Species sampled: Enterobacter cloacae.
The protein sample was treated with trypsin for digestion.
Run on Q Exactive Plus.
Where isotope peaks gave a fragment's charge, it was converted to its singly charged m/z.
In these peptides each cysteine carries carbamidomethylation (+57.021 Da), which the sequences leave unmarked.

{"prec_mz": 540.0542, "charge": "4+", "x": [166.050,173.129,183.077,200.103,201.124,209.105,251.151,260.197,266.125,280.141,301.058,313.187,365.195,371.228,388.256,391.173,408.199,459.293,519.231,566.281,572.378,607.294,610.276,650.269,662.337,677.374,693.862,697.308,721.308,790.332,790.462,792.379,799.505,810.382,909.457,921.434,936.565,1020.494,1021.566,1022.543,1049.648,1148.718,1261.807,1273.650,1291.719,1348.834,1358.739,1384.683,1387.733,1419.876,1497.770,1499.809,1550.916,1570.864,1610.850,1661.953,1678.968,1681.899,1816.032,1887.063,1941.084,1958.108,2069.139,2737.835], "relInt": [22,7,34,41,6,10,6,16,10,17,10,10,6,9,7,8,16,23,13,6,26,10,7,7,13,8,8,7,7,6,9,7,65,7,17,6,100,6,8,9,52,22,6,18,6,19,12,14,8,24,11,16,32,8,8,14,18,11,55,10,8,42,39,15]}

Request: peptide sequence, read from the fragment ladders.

Precursor at m/z 540.0542 and 4+, hence neutral mass 2156.188 Da.

From a start of water plus a proton (19.018), the y ions read from the C-terminal end:
y2 260.197: +241.179 = possibly K + L/I (order not shown)
y3 388.256: +128.059 = Q
y4 459.293: +71.037 = A
y5 572.378: +113.085 = L/I
y7 799.505: +227.127 = possibly A + R, or L/I + N, or Q + V (order not shown)
y8 936.565: +137.060 = H
y9 1049.648: +113.083 = L/I
y10 1148.718: +99.070 = V
y11 1261.807: +113.089 = L/I
y12 1348.834: +87.027 = S
y13 1419.876: +71.042 = A
y14 1550.916: +131.040 = M
y15 1678.968: +128.052 = Q
y16 1816.032: +137.064 = H
y17 1887.063: +71.031 = A
y18 1958.108: +71.045 = A
MH+ exceeds the last y ion by 199.09, corresponding to possibly A + Q (order not shown)

b ions in order from the N-terminus, measured from a proton (1.007):
b2 200.103: +199.096 = possibly A + Q (order not shown)
b(n) 607.294: +407.191 = a gap that this step does not resolve

Putting the steps together: [199.096]AAHQMASLVLH[227.127]LAQ[241.179]. This is not a full sequence. L is written for L/I.

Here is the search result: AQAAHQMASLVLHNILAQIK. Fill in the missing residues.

199.096 = AQ (calculated 199.096)
227.127 = NI (calculated 227.127)
241.179 = IK (calculated 241.179)
Peptide mass: 2156.189 Da (calculated).

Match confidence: 99%
Marked peaks: [(173.129, "internal SL-CO"), (183.077, "b(2)-NH3"), (200.103, "b(2)"), (201.124, "internal SL"), (209.105, "internal AH"), (251.151, "internal LH"), (260.197, "y(2)"), (266.125, "internal HQ"), (280.141, "internal AAH"), (313.187, "internal LAQ"), (365.195, "internal LHN"), (371.228, "y(3)-NH3"), (388.256, "y(3)"), (408.199, "internal QAAH"), (459.293, "y(4)"), (572.378, "y(5)"), (607.294, "b(6)"), (721.308, "b(7)-NH3"), (799.505, "y(7)"), (936.565, "y(8)"), (1049.648, "y(9)"), (1148.718, "y(10)"), (1261.807, "y(11)"), (1348.834, "y(12)"), (1419.876, "y(13)"), (1550.916, "y(14)"), (1661.953, "y(15)-NH3"), (1678.968, "y(15)"), (1681.899, "b(16)-NH3"), (1816.032, "y(16)"), (1887.063, "y(17)"), (1941.084, "y(18)-NH3"), (1958.108, "y(18)"), (2069.139, "y(19)-NH3")]